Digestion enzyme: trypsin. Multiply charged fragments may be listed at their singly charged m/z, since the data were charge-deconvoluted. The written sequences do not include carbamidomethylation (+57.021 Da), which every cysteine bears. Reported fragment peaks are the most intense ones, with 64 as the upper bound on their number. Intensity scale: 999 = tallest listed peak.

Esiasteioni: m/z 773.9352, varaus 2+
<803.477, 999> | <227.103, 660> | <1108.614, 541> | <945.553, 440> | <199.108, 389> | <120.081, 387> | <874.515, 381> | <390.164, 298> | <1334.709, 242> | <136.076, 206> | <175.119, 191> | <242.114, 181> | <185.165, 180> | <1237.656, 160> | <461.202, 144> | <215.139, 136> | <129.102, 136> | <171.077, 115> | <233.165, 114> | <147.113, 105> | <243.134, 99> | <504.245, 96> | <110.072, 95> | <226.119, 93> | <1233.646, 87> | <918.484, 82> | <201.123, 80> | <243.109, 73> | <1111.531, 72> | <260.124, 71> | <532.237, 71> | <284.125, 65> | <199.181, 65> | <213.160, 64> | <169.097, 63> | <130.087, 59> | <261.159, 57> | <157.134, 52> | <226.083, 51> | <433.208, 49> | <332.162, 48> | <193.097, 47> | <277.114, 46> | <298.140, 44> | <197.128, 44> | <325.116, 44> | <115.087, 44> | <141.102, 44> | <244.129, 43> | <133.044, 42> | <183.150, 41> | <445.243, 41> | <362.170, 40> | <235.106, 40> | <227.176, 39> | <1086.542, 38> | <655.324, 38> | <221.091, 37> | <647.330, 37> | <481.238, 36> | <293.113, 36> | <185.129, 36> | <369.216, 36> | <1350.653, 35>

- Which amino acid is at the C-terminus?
  Arginine (R).

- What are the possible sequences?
  1. VLPEYAAPYALLAR	99%

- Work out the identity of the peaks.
  175.12 -> y1, 803.48 -> y7, 874.52 -> y8, 945.55 -> y9, 1108.61 -> y10, 1237.66 -> y11, 1334.71 -> y12, 213.16 -> b2, 185.17 -> a2, 141.10 -> int(AP-CO), 157.13 -> int(AL-CO), 169.10 -> int(AP), 185.13 -> int(AL), 199.11 -> int(PE-CO), 199.18 -> int(LL-CO), 227.10 -> int(PE), 227.18 -> int(LL), 235.11 -> int(YA), 293.11 -> int(EY), 332.16 -> int(APY), 390.16 -> int(PEY), 445.24 -> int(PYAL), 461.20 -> int(PEYA), 532.24 -> int(PEYAA), 136.08 -> imm Y